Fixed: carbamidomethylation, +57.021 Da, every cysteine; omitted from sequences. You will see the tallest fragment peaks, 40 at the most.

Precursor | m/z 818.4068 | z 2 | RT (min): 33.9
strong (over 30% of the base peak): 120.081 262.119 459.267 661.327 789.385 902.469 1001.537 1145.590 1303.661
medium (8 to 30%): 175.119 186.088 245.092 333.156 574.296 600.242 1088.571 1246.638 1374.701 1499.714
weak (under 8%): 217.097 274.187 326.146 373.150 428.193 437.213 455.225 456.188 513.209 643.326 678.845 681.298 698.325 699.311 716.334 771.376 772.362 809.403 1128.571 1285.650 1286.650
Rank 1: FNAGTGSVLQSDGQVR - very strong
Molecular formula: C68H110N22O25; Error: -1.3 ppm; Intensity explained: 91%; Bond coverage: 13 of 15; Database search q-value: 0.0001; Protein match: Isoaspartyl peptidase/L-asparaginase (sll0422, P74383)
Fragment assignments: 175.12 (y1), 274.19 (y2), 459.27 (y4), 574.30 (y5), 661.33 (y6), 789.39 (y7), 902.47 (y8), 1001.54 (y9), 1088.57 (y10), 1145.59 (y11), 1246.64 (y12), 1303.66 (y13), 1374.70 (y14), 262.12 (b2), 333.16 (b3), 771.38 (y7-H2O), 772.36 (y7-NH3), 1128.57 (y11-NH3), 1285.65 (y13-H2O), 678.85 (y14-H2O^2+), 245.09 (b2-NH3), 373.15 (b4-NH3), 716.33 (b8-H2O), 809.40 (parent-H2O^2+), 186.09 (int. NA), 120.08 (imm. F), 1286.65 (y13-H2O isotope)

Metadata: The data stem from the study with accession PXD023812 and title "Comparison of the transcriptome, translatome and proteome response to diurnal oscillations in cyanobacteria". Sample species: Synechocystis sp. PCC 6803 substr. GT-I. The sample: strain: PCC 6803 substrain GT-I; material: cells; medium: BG-11; setting: turbidostat photobioreactor, artificial day-night light regime, 7% CO2. The digesting enzyme was trypsin. MS2 spectra: HCD, acquired on Q Exactive HF.